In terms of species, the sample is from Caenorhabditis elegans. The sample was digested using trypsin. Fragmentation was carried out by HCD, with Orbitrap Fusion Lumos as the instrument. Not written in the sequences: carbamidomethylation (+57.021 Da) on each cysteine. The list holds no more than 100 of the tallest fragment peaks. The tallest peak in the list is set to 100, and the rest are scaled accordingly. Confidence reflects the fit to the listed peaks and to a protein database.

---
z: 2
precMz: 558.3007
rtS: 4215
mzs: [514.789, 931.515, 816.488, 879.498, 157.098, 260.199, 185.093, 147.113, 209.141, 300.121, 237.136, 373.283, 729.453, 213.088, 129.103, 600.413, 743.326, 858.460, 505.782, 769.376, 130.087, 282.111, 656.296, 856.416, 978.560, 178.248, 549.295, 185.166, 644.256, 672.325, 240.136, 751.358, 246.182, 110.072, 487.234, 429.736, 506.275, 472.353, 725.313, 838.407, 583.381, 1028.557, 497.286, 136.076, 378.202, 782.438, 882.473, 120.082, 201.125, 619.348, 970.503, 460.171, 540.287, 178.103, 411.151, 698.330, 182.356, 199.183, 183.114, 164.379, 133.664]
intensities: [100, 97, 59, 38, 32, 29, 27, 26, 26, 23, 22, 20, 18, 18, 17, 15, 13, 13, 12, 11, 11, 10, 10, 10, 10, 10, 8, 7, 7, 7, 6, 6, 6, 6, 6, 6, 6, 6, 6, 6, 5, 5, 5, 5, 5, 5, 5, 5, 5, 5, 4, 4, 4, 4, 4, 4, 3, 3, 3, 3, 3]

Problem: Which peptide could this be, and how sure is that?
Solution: SPDSEQVLLK, 99%

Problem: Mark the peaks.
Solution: 514.789 (y9²⁺), 931.515 (y8), 816.488 (y7), 157.098 (a2), 260.199 (y2), 185.093 (b2), 147.113 (y1), 300.121 (b3), 373.283 (y3), 729.453 (y6), 213.088 (internal PD), 129.103 (y1-H2O), 600.413 (y5), 743.326 (b7), 505.782 (y9-H2O²⁺), 130.087 (y1-NH3), 282.111 (b3-H2O), 656.296 (internal PDSEQV), 856.416 (b8), 549.295 (parent-H2O²⁺), 644.256 (b6), 506.275 (y9-NH3²⁺), 472.353 (y4), 725.313 (b7-H2O), 838.407 (b8-H2O), 583.381 (y5-NH3), 460.171 (internal DSEQ)